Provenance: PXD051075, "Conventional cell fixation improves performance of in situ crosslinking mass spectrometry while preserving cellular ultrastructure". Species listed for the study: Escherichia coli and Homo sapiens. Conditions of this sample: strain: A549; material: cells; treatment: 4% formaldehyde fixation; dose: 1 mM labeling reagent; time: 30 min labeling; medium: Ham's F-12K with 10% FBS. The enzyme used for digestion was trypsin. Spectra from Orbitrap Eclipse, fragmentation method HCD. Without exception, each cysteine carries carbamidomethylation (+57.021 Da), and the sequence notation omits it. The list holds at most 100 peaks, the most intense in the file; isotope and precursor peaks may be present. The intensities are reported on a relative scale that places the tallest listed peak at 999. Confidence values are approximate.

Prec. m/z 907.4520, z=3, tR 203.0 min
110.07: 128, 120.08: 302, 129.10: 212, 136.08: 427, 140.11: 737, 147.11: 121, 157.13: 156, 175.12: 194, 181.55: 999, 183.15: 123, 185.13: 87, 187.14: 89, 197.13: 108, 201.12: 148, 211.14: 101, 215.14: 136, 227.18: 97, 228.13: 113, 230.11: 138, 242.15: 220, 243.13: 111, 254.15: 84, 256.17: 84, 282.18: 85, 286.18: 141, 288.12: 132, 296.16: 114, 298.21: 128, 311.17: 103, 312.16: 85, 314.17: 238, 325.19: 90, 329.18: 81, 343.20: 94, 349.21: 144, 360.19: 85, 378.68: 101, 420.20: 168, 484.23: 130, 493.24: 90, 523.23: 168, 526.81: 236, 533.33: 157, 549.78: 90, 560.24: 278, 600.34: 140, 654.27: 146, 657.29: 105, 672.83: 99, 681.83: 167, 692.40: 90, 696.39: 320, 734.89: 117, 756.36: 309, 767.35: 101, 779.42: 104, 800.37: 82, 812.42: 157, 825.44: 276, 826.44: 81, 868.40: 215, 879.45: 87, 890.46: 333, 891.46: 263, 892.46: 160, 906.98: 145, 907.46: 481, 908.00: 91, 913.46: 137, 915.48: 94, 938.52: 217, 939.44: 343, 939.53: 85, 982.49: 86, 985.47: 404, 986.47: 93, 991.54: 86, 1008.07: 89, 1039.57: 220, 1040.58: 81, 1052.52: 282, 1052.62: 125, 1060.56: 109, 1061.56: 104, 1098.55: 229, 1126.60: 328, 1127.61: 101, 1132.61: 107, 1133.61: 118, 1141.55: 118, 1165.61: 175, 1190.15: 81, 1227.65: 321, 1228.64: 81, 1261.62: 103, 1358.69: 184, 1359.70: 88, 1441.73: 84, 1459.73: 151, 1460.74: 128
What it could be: {"[+56.0262]-KEMDPVTQLYTMTSTLEYK[+56.0262]TTK": "uncertain, 60%", "K[+56.0262]EMDPVTQLYTMTSTLEYK[+56.0262]TTK": "outside chance, 30%"}
Localization is not certain.
Source protein: CD166 antigen (ALCAM, Q13740)
Fragment ions, assuming the first: [(129.10, "y1-H2O"), (136.08, "imm. Y"), (147.11, "y1"), (157.13, "a1"), (185.13, "b1"), (286.18, "a2"), (296.16, "b2-H2O"), (311.17, "int VTQ-H2O"), (312.16, "int DPV"), (314.17, "b2"), (325.19, "int TQL-H2O"), (329.18, "int VTQ"), (343.20, "int TQL"), (349.21, "y3"), (378.68, "b6 2+"), (420.20, "b7-H2O 2+"), (484.23, "b8-H2O 2+"), (493.24, "b8 2+"), (533.33, "y4"), (549.78, "b9 2+"), (560.24, "b4"), (657.29, "b5"), (672.83, "b11-H2O 2+"), (681.83, "b11 2+"), (696.39, "y5"), (756.36, "b6"), (825.44, "y6"), (826.44, "y6 M+1"), (938.52, "y7"), (985.47, "b8"), (986.47, "b8 M+1"), (1039.57, "y8"), (1040.58, "y8 M+1"), (1098.55, "b9"), (1126.60, "y9"), (1127.61, "y9 M+1"), (1227.65, "y10"), (1228.64, "y10 M+1"), (1261.62, "b10"), (1358.69, "y11"), (1359.70, "y11 M+1"), (1441.73, "y12-H2O"), (1459.73, "y12"), (1460.74, "y12 M+1")]